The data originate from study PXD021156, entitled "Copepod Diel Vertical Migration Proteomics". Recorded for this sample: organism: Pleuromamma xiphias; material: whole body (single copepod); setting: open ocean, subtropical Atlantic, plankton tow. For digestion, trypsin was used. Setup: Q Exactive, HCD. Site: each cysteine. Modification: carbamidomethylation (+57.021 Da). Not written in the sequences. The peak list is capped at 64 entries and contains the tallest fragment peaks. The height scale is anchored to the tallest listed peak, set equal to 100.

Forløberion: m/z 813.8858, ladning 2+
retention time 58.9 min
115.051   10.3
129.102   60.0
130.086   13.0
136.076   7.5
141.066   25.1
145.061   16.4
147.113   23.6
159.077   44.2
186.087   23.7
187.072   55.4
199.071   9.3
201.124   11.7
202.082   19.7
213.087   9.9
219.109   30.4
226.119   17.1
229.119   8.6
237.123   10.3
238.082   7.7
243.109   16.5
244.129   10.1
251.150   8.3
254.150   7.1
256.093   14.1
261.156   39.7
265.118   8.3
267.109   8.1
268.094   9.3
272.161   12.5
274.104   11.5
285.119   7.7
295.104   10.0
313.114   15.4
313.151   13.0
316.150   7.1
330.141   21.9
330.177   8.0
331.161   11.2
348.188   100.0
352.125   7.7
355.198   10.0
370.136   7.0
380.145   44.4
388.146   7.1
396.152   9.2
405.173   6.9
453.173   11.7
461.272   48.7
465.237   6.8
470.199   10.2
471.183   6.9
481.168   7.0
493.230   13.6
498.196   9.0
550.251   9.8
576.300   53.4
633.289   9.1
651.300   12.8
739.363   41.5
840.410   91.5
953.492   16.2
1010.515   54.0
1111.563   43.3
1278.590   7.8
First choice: GESGGQTGITYDISNK - near certain, 99%
Modifications: none
Formula: C67H107N19O28
Monoisotopic mass: 1625.7533 Da
Bonds covered: 13 of 15
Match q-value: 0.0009
Peak identities:
| m/z | ion |
|---|---|
| 147.113 | y1 |
| 261.156 | y2 |
| 348.188 | y3 |
| 461.272 | y4 |
| 576.300 | y5 |
| 739.363 | y6 |
| 840.410 | y7 |
| 953.492 | y8 |
| 1010.515 | y9 |
| 1111.563 | y10 |
| 187.072 | b2 |
| 274.104 | b3 |
| 388.146 | b5 |
| 129.102 | y1-H2O |
| 130.086 | y1-NH3 |
| 244.129 | y2-NH3 |
| 330.177 | y3-H2O |
| 331.161 | y3-NH3 |
| 256.093 | b3-H2O |
| 313.114 | b4-H2O |
| 370.136 | b5-H2O |
| 498.196 | b6-H2O |
| 159.077 | a2 |
| 115.051 | internal GG |
| 145.061 | internal SG |
| 186.087 | internal GQ |
| 201.124 | internal IS |
| 202.082 | internal SN |
| 229.119 | internal DI |
| 237.123 | internal TY-CO |
| 243.109 | internal GGQ |
| 254.150 | internal TGI-H2O |
| 265.118 | internal TY |
| 272.161 | internal TGI |
| 316.150 | internal DIS |
| 330.141 | internal SGGQ |
| 380.145 | internal TYD |
| 493.230 | internal ITYD |
| 136.076 | immonium Y |